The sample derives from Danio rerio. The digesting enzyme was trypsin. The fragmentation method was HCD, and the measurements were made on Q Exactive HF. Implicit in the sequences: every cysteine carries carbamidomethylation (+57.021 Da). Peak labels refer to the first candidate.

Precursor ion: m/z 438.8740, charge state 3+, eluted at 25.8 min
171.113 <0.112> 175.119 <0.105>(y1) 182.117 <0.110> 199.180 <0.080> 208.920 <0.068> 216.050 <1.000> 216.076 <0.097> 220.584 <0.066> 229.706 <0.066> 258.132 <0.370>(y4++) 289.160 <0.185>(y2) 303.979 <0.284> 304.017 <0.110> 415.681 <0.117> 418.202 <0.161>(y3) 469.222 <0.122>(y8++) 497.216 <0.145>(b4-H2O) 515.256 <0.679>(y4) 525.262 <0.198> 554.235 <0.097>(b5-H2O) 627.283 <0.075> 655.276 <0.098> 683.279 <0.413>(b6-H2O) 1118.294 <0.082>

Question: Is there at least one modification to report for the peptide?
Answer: None to report.

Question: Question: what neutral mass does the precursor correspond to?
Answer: By the relation M = (m/z − 1.00728) × 3, M is 1313.600 Da.

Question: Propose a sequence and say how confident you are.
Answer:
1. ETFHGEVPENR, confident

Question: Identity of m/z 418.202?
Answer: Assignment for m/z 418.202: y3, i.e. the last 3 residues (ENR), charge 1+.

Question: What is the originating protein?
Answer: Cadherin-2 (cdh2, Q90275), residues 372 to 382.

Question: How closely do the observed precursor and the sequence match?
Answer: The expected m/z is 438.8740, making the error +0.1 ppm.